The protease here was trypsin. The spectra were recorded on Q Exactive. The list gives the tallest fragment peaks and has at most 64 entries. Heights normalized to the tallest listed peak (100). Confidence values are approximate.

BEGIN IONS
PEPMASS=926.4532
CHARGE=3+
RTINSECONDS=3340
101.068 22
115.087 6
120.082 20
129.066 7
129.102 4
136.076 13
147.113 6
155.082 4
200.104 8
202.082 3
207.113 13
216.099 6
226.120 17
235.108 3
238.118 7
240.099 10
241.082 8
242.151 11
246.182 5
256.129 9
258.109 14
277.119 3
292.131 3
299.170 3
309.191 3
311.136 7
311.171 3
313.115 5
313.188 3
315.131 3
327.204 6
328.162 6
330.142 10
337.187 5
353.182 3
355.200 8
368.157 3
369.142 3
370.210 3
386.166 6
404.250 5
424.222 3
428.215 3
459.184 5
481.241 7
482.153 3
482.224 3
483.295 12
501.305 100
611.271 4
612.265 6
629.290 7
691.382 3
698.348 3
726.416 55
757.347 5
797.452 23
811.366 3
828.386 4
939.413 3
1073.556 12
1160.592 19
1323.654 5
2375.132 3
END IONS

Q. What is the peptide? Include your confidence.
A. NSQEGIQAQLQEQYSFEAPQPGTVK
Probability: 0.99

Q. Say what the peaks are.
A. y1 +K at 147.113, y2 +V at 246.182, y4 +GT at 404.250, y5 +P at 501.305, y7 +PQ at 726.416, y8 +A at 797.452, y10 +FE at 1073.556, y11 +S at 1160.592, y12 +Y at 1323.654, b2 +NS at 202.082, b3 +Q at 330.142, b4 +E at 459.184, b6 +GI at 629.290, b7 +Q at 757.347, b8 +A at 828.386, y1-H2O at 129.102, y5-H2O at 483.295, y5-H2O²⁺ at 242.151, y7-NH3²⁺ at 355.200, b3-NH3 at 313.115, b6-NH3 at 612.265, b8-NH3 at 811.366, b9-NH3 at 939.413, internal PG at 155.082, internal QA at 200.104, internal SF-CO at 207.113, internal SQ at 216.099, internal PQ at 226.120, internal SF at 235.108, internal PGT-H2O at 238.118, internal QE-H2O at 240.099, internal PGT at 256.129, internal QE at 258.109, internal FE at 277.119, internal QY at 292.131, internal GIQ at 299.170, internal IQA at 313.188, internal QEG at 315.131, internal QAQ at 328.162, internal QEQ-H2O at 368.157, internal QLQ at 370.210, internal QEQ at 386.166, internal QEGI at 428.215, internal PQPGT at 481.241, Imm-F at 120.082, Imm-Y at 136.076

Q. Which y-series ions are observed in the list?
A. y1, y2, y4, y5, y7, y8, y10, y11 and y12.

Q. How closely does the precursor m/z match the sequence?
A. Calculated m/z: 926.4507; error: +2.7 ppm.